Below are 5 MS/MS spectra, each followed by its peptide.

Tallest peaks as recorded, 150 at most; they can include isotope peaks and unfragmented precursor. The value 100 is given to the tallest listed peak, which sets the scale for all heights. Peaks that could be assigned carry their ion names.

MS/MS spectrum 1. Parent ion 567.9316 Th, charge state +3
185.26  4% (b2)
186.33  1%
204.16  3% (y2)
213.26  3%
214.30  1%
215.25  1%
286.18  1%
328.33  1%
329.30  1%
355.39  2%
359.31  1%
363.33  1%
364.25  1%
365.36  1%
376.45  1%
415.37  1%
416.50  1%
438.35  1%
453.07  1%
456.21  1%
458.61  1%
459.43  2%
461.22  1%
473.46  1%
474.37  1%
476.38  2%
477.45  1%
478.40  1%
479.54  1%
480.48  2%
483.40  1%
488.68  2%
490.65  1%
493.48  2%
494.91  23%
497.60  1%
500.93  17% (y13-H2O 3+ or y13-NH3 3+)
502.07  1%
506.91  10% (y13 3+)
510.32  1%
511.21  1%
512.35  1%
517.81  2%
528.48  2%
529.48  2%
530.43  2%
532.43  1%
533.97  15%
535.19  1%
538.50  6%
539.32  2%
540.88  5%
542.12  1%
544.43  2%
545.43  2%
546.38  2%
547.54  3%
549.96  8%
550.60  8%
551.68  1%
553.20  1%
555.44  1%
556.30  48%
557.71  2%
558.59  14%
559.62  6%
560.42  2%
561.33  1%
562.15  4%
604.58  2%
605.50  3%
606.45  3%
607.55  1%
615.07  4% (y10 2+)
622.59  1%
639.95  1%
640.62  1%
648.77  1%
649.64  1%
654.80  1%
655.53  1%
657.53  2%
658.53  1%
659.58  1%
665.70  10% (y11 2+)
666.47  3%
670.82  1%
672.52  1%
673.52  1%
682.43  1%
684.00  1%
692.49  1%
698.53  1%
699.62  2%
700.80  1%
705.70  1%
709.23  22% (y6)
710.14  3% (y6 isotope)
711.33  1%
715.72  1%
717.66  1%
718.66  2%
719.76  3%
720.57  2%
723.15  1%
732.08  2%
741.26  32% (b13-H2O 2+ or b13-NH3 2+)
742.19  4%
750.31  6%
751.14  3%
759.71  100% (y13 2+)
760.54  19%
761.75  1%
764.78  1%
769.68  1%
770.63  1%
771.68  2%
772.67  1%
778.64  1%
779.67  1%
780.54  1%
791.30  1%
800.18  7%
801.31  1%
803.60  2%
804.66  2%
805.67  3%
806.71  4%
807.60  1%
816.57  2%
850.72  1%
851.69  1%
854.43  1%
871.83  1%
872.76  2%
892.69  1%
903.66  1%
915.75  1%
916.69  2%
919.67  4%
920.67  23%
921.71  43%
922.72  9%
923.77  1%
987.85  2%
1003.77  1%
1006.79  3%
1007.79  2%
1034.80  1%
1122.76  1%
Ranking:
  ALTSTDKFEM[Oxidation]WGDGK - 99%
Intensity explained: 33% | Order not shown by the fragments: A1-L2, T3-S4, D6-E9, M10-D13, G14-K15

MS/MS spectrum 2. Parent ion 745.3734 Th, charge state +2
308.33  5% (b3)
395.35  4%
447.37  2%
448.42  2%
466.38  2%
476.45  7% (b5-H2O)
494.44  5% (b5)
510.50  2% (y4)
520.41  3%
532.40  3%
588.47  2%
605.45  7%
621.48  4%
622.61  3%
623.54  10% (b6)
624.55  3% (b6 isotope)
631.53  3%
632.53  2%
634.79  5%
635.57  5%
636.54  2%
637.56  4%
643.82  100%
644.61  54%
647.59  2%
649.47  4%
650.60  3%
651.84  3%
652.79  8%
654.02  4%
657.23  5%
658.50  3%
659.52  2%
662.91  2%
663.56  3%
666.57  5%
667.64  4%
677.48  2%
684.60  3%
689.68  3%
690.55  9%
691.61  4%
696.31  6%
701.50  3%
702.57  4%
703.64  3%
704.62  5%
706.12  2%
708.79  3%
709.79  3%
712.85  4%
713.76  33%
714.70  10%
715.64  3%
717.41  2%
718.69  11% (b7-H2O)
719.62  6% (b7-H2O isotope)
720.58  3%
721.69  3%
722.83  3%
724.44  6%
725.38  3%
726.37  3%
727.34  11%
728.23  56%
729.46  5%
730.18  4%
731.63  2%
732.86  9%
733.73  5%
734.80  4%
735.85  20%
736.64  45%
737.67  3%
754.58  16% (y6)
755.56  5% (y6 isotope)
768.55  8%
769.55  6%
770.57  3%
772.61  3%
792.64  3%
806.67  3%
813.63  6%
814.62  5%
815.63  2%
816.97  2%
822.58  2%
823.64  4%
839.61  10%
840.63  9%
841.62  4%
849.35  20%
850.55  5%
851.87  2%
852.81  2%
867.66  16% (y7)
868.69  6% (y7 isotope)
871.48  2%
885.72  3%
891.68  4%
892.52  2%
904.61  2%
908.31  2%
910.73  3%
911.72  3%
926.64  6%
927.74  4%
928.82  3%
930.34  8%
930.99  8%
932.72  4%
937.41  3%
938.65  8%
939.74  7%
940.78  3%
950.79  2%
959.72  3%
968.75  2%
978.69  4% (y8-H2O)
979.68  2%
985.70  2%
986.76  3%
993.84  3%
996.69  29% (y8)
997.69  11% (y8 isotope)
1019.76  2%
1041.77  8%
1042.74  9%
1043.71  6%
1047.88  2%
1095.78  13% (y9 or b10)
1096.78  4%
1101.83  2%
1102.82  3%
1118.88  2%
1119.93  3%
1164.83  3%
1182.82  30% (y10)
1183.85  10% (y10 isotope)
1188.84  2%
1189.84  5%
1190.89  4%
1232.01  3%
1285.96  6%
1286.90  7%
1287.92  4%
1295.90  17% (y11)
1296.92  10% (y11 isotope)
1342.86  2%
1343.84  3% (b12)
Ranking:
  GHLSVELPM[Oxidation]DTFK - 99%
Intensity explained: 21% | Order not shown by the fragments: G1-H2, S4-V5, P8-M9, D10-F12

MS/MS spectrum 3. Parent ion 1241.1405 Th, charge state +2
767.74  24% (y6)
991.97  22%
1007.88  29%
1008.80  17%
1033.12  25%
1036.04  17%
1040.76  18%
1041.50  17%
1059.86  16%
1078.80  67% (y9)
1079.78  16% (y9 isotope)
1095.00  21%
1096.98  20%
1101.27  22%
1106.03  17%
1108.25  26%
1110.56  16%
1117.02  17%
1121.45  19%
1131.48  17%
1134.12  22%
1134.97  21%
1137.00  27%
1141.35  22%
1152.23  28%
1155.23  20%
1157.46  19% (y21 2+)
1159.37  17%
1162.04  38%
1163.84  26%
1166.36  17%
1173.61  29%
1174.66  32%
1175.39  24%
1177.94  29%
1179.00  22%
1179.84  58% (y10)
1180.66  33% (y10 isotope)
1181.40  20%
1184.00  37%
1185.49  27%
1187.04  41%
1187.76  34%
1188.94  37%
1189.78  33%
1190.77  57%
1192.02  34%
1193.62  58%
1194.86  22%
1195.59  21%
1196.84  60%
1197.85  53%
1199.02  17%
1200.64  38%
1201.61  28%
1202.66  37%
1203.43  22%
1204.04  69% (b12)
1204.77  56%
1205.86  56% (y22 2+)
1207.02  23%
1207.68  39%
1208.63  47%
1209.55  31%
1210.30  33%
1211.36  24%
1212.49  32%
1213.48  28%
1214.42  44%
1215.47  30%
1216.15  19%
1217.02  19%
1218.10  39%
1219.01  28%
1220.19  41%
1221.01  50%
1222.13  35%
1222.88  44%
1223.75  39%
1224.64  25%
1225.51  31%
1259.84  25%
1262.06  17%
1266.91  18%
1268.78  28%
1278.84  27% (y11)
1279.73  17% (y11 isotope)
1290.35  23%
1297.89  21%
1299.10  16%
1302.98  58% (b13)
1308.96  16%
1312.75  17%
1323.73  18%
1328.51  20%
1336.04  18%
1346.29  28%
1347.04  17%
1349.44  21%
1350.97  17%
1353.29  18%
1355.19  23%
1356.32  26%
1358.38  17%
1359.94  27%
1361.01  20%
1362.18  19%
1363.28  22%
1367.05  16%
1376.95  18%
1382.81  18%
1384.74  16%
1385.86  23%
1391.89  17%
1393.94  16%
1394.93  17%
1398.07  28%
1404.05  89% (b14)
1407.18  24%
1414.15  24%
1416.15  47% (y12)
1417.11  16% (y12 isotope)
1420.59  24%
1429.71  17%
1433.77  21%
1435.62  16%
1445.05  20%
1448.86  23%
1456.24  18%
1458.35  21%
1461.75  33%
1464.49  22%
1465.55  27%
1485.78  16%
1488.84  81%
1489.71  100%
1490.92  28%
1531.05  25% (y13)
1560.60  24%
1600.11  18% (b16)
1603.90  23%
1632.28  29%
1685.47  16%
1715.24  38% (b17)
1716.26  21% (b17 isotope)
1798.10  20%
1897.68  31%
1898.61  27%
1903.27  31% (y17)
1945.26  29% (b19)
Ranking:
  APLAILAAETDHVTPVDMVNEFK - 90%
Intensity explained: 18% | Order not shown by the fragments: L3-L6, A7-T10, P15-V16, M18-V19, N20-K23

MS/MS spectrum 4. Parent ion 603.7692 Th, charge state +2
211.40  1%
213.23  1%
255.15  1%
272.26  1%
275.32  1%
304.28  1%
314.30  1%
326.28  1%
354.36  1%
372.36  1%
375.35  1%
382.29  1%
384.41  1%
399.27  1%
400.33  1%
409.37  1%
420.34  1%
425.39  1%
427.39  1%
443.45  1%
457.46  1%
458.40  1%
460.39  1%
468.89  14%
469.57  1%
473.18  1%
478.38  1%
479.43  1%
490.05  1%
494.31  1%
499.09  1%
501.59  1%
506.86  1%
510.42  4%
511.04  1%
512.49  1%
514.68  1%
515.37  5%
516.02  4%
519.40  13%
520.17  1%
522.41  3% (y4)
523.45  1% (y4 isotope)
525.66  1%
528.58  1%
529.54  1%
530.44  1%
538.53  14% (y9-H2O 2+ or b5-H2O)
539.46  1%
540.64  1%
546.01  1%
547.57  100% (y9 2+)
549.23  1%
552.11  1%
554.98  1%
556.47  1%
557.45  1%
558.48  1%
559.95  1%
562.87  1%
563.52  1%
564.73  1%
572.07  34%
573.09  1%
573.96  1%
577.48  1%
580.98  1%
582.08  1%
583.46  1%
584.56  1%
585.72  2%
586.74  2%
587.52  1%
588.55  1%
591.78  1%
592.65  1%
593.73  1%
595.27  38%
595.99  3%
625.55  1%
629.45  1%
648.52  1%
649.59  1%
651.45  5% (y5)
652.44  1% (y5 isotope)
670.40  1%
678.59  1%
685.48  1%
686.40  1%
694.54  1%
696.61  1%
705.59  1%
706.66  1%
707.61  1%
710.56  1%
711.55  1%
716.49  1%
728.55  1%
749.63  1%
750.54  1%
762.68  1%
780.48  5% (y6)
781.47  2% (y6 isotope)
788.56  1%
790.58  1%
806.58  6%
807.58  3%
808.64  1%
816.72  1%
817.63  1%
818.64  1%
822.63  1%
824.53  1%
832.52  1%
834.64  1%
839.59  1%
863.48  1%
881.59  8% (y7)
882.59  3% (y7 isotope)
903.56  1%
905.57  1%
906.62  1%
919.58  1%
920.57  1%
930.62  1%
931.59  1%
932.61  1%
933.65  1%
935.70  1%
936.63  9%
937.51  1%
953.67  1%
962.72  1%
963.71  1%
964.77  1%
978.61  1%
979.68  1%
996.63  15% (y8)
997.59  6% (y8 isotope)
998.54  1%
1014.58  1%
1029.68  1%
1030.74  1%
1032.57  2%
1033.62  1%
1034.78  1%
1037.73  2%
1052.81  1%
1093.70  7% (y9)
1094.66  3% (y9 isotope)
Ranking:
  IPDTEEM[Oxidation]AER - 99%
Intensity explained: 44% | Order not shown by the fragments: M7-R10

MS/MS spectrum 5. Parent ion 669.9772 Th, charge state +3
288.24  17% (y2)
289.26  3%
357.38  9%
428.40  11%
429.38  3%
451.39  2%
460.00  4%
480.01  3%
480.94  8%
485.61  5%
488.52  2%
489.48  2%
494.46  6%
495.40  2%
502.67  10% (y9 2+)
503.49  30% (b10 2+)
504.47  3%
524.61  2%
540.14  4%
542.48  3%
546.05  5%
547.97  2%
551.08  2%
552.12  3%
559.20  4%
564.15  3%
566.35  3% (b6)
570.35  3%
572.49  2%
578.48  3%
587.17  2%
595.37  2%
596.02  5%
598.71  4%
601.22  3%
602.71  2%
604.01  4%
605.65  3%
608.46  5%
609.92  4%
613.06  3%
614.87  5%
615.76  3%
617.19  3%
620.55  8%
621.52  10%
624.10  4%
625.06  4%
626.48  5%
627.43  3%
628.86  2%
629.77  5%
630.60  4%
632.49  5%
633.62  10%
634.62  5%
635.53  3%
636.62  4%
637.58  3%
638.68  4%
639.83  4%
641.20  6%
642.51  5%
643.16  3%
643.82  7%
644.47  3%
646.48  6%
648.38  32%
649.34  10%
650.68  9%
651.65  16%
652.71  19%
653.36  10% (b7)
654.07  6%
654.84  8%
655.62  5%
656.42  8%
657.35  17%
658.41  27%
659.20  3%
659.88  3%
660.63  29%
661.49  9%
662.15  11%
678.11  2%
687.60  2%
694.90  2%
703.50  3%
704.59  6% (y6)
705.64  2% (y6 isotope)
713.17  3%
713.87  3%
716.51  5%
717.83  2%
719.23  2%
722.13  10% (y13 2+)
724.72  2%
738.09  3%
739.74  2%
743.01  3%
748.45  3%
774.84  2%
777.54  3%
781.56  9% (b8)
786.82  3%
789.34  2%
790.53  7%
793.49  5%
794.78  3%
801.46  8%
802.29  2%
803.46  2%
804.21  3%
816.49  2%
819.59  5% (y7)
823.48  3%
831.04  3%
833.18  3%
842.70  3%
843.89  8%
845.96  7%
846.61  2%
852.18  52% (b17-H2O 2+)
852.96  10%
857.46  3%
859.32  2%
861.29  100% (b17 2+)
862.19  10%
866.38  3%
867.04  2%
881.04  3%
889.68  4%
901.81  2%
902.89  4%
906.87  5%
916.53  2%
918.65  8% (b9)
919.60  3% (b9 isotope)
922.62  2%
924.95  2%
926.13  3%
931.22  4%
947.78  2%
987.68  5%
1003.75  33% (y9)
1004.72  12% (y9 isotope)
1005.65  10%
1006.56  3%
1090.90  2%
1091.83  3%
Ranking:
  GGGEQHSQHSPSDTSLDLR - 99%
Intensity explained: 32% | Order not shown by the fragments: G1-H6, P11-S12, T14-D17, L18-R19

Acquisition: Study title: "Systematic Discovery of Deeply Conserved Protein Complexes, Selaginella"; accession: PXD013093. The sample comes from Selaginella moellendorffii. Proteins were cut into peptides with trypsin. Which instrument? Orbitrap Fusion Lumos. Low-resolution MS/MS; allow 0.5 m/z on fragment masses.